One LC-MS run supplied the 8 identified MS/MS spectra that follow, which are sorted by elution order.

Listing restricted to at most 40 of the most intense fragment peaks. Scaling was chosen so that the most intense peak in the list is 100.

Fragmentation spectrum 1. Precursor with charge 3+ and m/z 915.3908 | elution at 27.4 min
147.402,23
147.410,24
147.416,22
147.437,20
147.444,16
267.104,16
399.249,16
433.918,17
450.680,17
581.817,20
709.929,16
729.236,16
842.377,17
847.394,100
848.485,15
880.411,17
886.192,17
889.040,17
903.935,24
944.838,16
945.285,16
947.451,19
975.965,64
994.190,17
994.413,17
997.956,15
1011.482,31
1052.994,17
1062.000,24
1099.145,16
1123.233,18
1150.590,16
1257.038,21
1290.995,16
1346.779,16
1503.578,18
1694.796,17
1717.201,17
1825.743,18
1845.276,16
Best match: AC[+57.0215]DC[+57.0215]DTAGSLPGTVC[+57.0215]NAKTGQC[+57.0215]IC[+57.0215]K
Match probability: 0.90
Not ruled out: -
Calculated monoisotopic mass: 2743.1492 Da
Bonds covered: 7 of 24
Peak annotations:
147.402,23 (unknown)
147.410,24 (unknown)
147.416,22 (unknown)
147.437,20 (unknown)
147.444,16 (unknown)
267.104,16 (unknown)
399.249,16 (unknown)
433.918,17 (unknown)
450.680,17 (unknown)
581.817,20 (unknown)
709.929,16 (unknown)
729.236,16 (unknown)
842.377,17 (unknown)
847.394,100 (y15²⁺)
848.485,15 (unknown)
880.411,17 (unknown)
886.192,17 (unknown)
889.040,17 (unknown)
903.935,24 (y16²⁺)
944.838,16 (unknown)
945.285,16 (unknown)
947.451,19 (y17²⁺)
975.965,64 (y18²⁺)
994.190,17 (unknown)
994.413,17 (unknown)
997.956,15 (unknown)
1011.482,31 (y19²⁺)
1052.994,17 (y20-H2O²⁺)
1062.000,24 (y20²⁺)
1099.145,16 (unknown)
1123.233,18 (unknown)
1150.590,16 (unknown)
1257.038,21 (y23²⁺)
1290.995,16 (unknown)
1346.779,16 (unknown)
1503.578,18 (unknown)
1694.796,17 (unknown)
1717.201,17 (unknown)
1825.743,18 (unknown)
1845.276,16 (unknown)

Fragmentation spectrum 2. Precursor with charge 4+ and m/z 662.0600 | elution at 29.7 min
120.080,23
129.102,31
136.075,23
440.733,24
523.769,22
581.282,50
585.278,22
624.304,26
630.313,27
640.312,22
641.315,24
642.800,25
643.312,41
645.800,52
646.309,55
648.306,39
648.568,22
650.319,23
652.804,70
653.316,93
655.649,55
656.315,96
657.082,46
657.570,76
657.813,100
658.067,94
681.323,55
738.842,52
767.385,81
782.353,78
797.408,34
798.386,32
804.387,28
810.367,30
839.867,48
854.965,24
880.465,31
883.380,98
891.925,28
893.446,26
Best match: RPPTWEISDSDAEDSAGSEAAARAR
Match probability: 0.90
Not ruled out: -
Calculated monoisotopic mass: 2644.2113 Da
Bonds covered: 9 of 24
Peak annotations:
120.080,23 (unknown)
129.102,31 (unknown)
136.075,23 (unknown)
440.733,24 (b7²⁺)
523.769,22 (y11²⁺)
581.282,50 (y12²⁺)
585.278,22 (b10²⁺)
624.304,26 (unknown)
630.313,27 (unknown)
640.312,22 (unknown)
641.315,24 (unknown)
642.800,25 (b11²⁺)
643.312,41 (unknown)
645.800,52 (y13²⁺)
646.309,55 (unknown)
648.306,39 (unknown)
648.568,22 (unknown)
650.319,23 (unknown)
652.804,70 (unknown)
653.316,93 (unknown)
655.649,55 (unknown)
656.315,96 (unknown)
657.082,46 (unknown)
657.570,76 (unknown)
657.813,100 (precursor-NH3⁴⁺)
658.067,94 (precursor-NH3⁴⁺ 13C)
681.323,55 (y14²⁺)
738.842,52 (y15²⁺)
767.385,81 (b6)
782.353,78 (y16²⁺)
797.408,34 (unknown)
798.386,32 (unknown)
804.387,28 (unknown)
810.367,30 (unknown)
839.867,48 (y17²⁺)
854.965,24 (unknown)
880.465,31 (b7)
883.380,98 (y18²⁺)
891.925,28 (unknown)
893.446,26 (unknown)

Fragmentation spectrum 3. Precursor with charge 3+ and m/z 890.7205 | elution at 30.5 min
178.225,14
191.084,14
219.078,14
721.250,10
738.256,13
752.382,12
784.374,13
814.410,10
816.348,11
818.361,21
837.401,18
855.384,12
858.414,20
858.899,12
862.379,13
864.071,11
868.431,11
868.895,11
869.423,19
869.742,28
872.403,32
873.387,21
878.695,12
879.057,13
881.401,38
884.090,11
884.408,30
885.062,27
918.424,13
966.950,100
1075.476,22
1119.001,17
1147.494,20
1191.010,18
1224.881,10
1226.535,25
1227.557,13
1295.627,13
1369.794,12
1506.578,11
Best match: SMASGSGC[+57.0215]PPGKC[+57.0215]VC[+57.0215]NSC[+57.0215]GLEIVDK
Match probability: 0.90
Not ruled out: -
Calculated monoisotopic mass: 2669.1376 Da
Bonds covered: 7 of 24
Peak annotations:
178.225,14 (unknown)
191.084,14 (a2)
219.078,14 (b2)
721.250,10 (unknown)
738.256,13 (b8)
752.382,12 (unknown)
784.374,13 (unknown)
814.410,10 (unknown)
816.348,11 (unknown)
818.361,21 (unknown)
837.401,18 (unknown)
855.384,12 (unknown)
858.414,20 (unknown)
858.899,12 (unknown)
862.379,13 (unknown)
864.071,11 (unknown)
868.431,11 (unknown)
868.895,11 (unknown)
869.423,19 (unknown)
869.742,28 (unknown)
872.403,32 (unknown)
873.387,21 (unknown)
878.695,12 (unknown)
879.057,13 (unknown)
881.401,38 (unknown)
884.090,11 (unknown)
884.408,30 (unknown)
885.062,27 (unknown)
918.424,13 (y16²⁺)
966.950,100 (y17²⁺)
1075.476,22 (y19²⁺)
1119.001,17 (y20²⁺)
1147.494,20 (y21²⁺)
1191.010,18 (y22²⁺)
1224.881,10 (unknown)
1226.535,25 (y23²⁺)
1227.557,13 (unknown)
1295.627,13 (unknown)
1369.794,12 (unknown)
1506.578,11 (unknown)

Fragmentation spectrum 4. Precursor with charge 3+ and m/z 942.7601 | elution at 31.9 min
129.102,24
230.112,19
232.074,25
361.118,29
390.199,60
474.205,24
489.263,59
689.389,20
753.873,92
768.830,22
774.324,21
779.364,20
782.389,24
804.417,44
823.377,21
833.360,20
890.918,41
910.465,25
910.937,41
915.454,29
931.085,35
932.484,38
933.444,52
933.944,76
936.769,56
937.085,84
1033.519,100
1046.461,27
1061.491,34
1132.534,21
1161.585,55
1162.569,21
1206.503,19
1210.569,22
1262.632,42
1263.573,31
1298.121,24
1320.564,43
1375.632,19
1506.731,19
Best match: AC[+57.0215]EIKDNSQC[+57.0215]GGPFTQTQDSIVNEK
Match probability: 0.99
Not ruled out: -
Calculated monoisotopic mass: 2825.2596 Da
Bonds covered: 15 of 24
Peak annotations:
129.102,24 (y1-H2O)
230.112,19 (unknown)
232.074,25 (b2)
361.118,29 (b3)
390.199,60 (y3)
474.205,24 (b4)
489.263,59 (y4)
689.389,20 (y6)
753.873,92 (y13²⁺)
768.830,22 (unknown)
774.324,21 (b14-NH3²⁺)
779.364,20 (unknown)
782.389,24 (y14²⁺)
804.417,44 (y7)
823.377,21 (unknown)
833.360,20 (b15²⁺)
890.918,41 (y16²⁺)
910.465,25 (unknown)
910.937,41 (unknown)
915.454,29 (y8-NH3)
931.085,35 (unknown)
932.484,38 (y8)
933.444,52 (unknown)
933.944,76 (unknown)
936.769,56 (precursor-H2O³⁺)
937.085,84 (precursor-NH3³⁺)
1033.519,100 (y9)
1046.461,27 (b9)
1061.491,34 (unknown)
1132.534,21 (unknown)
1161.585,55 (y10)
1162.569,21 (unknown)
1206.503,19 (b10)
1210.569,22 (unknown)
1262.632,42 (y11)
1263.573,31 (unknown)
1298.121,24 (y23²⁺)
1320.564,43 (b12)
1375.632,19 (unknown)
1506.731,19 (y13)

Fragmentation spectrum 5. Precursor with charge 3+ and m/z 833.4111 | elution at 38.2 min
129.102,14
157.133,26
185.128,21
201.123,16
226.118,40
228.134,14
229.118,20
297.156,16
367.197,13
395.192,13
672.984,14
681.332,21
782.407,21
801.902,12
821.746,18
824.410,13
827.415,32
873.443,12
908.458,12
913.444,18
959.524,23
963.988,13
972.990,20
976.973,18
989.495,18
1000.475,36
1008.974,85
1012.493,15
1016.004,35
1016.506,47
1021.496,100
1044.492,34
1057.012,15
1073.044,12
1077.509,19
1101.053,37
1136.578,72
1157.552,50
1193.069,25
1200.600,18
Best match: LAGGSADTVRSPADSLSMSSFQSVK
Match probability: 0.90
Not ruled out: -
Calculated monoisotopic mass: 2497.2119 Da
Bonds covered: 9 of 24
Peak annotations:
129.102,14 (y1-H2O)
157.133,26 (a2)
185.128,21 (b2)
201.123,16 (unknown)
226.118,40 (unknown)
228.134,14 (unknown)
229.118,20 (unknown)
297.156,16 (unknown)
367.197,13 (unknown)
395.192,13 (unknown)
672.984,14 (unknown)
681.332,21 (unknown)
782.407,21 (y7)
801.902,12 (unknown)
821.746,18 (unknown)
824.410,13 (unknown)
827.415,32 (precursor-H2O³⁺)
873.443,12 (unknown)
908.458,12 (unknown)
913.444,18 (y8)
959.524,23 (unknown)
963.988,13 (y18²⁺)
972.990,20 (unknown)
976.973,18 (unknown)
989.495,18 (unknown)
1000.475,36 (y9)
1008.974,85 (unknown)
1012.493,15 (y19-H2O²⁺)
1016.004,35 (unknown)
1016.506,47 (unknown)
1021.496,100 (y19²⁺)
1044.492,34 (unknown)
1057.012,15 (y20²⁺)
1073.044,12 (unknown)
1077.509,19 (unknown)
1101.053,37 (unknown)
1136.578,72 (unknown)
1157.552,50 (y23²⁺)
1193.069,25 (y24²⁺)
1200.600,18 (y11)

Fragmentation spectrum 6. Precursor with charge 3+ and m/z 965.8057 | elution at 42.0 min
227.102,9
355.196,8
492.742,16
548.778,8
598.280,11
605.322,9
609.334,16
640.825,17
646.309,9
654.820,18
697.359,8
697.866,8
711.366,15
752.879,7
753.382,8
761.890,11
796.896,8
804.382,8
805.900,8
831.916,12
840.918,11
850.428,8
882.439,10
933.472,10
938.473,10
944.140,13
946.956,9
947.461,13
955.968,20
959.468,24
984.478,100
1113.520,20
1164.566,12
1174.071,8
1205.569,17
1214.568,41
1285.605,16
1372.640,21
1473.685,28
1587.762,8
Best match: QTPEKPRMNNILTSATEPYDLSFSR
Match probability: 0.90
Not ruled out: -
Calculated monoisotopic mass: 2894.4233 Da
Bonds covered: 8 of 24
Peak annotations:
227.102,9 (int. PE)
355.196,8 (int. PEK)
492.742,16 (y8²⁺)
548.778,8 (unknown)
598.280,11 (unknown)
605.322,9 (unknown)
609.334,16 (y5)
640.825,17 (unknown)
646.309,9 (unknown)
654.820,18 (unknown)
697.359,8 (unknown)
697.866,8 (unknown)
711.366,15 (unknown)
752.879,7 (unknown)
753.382,8 (unknown)
761.890,11 (unknown)
796.896,8 (unknown)
804.382,8 (unknown)
805.900,8 (unknown)
831.916,12 (unknown)
840.918,11 (unknown)
850.428,8 (y15²⁺)
882.439,10 (unknown)
933.472,10 (unknown)
938.473,10 (unknown)
944.140,13 (unknown)
946.956,9 (unknown)
947.461,13 (unknown)
955.968,20 (y17-NH3²⁺)
959.468,24 (unknown)
984.478,100 (y8)
1113.520,20 (y9)
1164.566,12 (unknown)
1174.071,8 (unknown)
1205.569,17 (unknown)
1214.568,41 (y10)
1285.605,16 (y11)
1372.640,21 (y12)
1473.685,28 (y13)
1587.762,8 (unknown)

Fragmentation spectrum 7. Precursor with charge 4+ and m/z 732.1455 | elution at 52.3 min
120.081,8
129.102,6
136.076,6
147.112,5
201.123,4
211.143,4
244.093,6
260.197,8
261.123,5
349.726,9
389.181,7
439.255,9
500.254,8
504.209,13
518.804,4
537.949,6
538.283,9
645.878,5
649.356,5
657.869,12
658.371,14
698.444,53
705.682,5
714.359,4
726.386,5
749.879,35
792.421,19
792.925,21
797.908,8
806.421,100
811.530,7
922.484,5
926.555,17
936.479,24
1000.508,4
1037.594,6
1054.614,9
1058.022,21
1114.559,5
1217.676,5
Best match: QGGNRTERPQFLNLPYQDLPLLDIK
Match probability: 0.90
Not ruled out: -
Calculated monoisotopic mass: 2924.5508 Da
Bonds covered: 9 of 24
Peak annotations:
120.081,8 (immonium F)
129.102,6 (y1-H2O)
136.076,6 (immonium Y)
147.112,5 (y1)
201.123,4 (unknown)
211.143,4 (int. LP)
244.093,6 (int. QD)
260.197,8 (y2)
261.123,5 (int. PY)
349.726,9 (y6²⁺)
389.181,7 (int. PYQ)
439.255,9 (int. DLPL)
500.254,8 (b13³⁺)
504.209,13 (int. PYQD)
518.804,4 (y9-H2O²⁺)
537.949,6 (b14³⁺)
538.283,9 (b14³⁺ 13C)
645.878,5 (unknown)
649.356,5 (y11-NH3²⁺)
657.869,12 (y11²⁺)
658.371,14 (y11²⁺ 13C)
698.444,53 (y6)
705.682,5 (b18³⁺)
714.359,4 (unknown)
726.386,5 (unknown)
749.879,35 (b13²⁺)
792.421,19 (unknown)
792.925,21 (unknown)
797.908,8 (b14-NH3²⁺)
806.421,100 (b14²⁺)
811.530,7 (y7)
922.484,5 (unknown)
926.555,17 (y8)
936.479,24 (b16²⁺)
1000.508,4 (b17²⁺)
1037.594,6 (y9-NH3)
1054.614,9 (y9)
1058.022,21 (b18²⁺)
1114.559,5 (b19²⁺)
1217.676,5 (y10)

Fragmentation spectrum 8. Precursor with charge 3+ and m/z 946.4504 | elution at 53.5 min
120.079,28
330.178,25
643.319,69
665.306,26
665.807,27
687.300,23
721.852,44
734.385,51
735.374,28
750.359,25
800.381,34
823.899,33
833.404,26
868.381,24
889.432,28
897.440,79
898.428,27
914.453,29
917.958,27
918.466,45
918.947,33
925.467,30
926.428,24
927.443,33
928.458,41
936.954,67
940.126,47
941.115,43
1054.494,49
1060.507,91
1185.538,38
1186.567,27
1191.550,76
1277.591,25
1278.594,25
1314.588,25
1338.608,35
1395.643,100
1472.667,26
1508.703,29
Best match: AAEKGWPDAQFQLGFMYYSGSGIWK
Match probability: 0.90
Not ruled out: -
Calculated monoisotopic mass: 2836.3319 Da
Bonds covered: 10 of 24
Peak annotations:
120.079,28 (immonium F)
330.178,25 (unknown)
643.319,69 (b6)
665.306,26 (b12²⁺)
665.807,27 (b12²⁺ 13C)
687.300,23 (unknown)
721.852,44 (b13²⁺)
734.385,51 (y7)
735.374,28 (unknown)
750.359,25 (b14²⁺)
800.381,34 (unknown)
823.899,33 (b15²⁺)
833.404,26 (unknown)
868.381,24 (unknown)
889.432,28 (b16²⁺)
897.440,79 (y8)
898.428,27 (unknown)
914.453,29 (unknown)
917.958,27 (unknown)
918.466,45 (unknown)
918.947,33 (unknown)
925.467,30 (unknown)
926.428,24 (b9)
927.443,33 (unknown)
928.458,41 (unknown)
936.954,67 (unknown)
940.126,47 (unknown)
941.115,43 (unknown)
1054.494,49 (b10)
1060.507,91 (y9)
1185.538,38 (unknown)
1186.567,27 (unknown)
1191.550,76 (y10)
1277.591,25 (unknown)
1278.594,25 (unknown)
1314.588,25 (unknown)
1338.608,35 (y11)
1395.643,100 (y12)
1472.667,26 (unknown)
1508.703,29 (y13)

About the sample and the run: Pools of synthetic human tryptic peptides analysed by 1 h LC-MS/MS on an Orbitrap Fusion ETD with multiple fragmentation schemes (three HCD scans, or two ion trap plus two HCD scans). Sample conditions: run type: standard. Fragmentation was done with HCD. Sample: chemically synthesised peptides.